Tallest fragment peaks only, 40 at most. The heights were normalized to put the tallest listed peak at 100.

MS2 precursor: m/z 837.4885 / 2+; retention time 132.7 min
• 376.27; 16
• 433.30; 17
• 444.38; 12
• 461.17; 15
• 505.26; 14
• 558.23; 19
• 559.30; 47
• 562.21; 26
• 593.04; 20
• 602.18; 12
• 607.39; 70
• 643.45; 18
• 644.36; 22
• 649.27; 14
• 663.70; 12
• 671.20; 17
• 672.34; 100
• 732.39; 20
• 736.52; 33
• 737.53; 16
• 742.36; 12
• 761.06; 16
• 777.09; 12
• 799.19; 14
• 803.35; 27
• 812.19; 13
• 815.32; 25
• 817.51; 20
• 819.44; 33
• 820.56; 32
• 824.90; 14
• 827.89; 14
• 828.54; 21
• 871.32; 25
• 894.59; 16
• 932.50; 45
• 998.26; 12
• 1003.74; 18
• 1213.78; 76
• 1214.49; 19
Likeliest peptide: LSFIPAIEAGIGEK(+229.16)
How sure: very strong, 99%
Intensity explained: 46%
Backbone bonds with an ion: 8 of 13
From protein: Lysine--tRNA ligase (PAPYR_3512, A0ABQ8UMQ7)
Location: 409-422
Protein's organism: Paratrimastix pyriformis
Measured neutral mass: 1672.962 Da
Stretches of unproven order: L1-I4, A6-I7, G10-I11
Assignments: 1213.78 = y10, 607.39 = y10++, 559.30 = y9++, 932.50 = y7, 803.35 = y6, 562.21 = y3, 871.32 = b8, 828.54 = precursor-H2O++, 732.39 = y5, 558.23 = b5, 433.30 = a4, 376.27 = y1, 461.17 = b4, 505.26 = y2, 742.36 = b7

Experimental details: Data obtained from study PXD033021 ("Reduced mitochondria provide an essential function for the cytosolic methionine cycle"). The material is from Paratrimastix pyriformis. Experimental condition: material: cells; tmt channels: differential centrifugation subcellular fractions (LOPIT). Enzyme: trypsin. MS2 spectra: CID, acquired on Orbitrap Fusion. Low-resolution MS/MS; allow 0.5 m/z on fragment masses.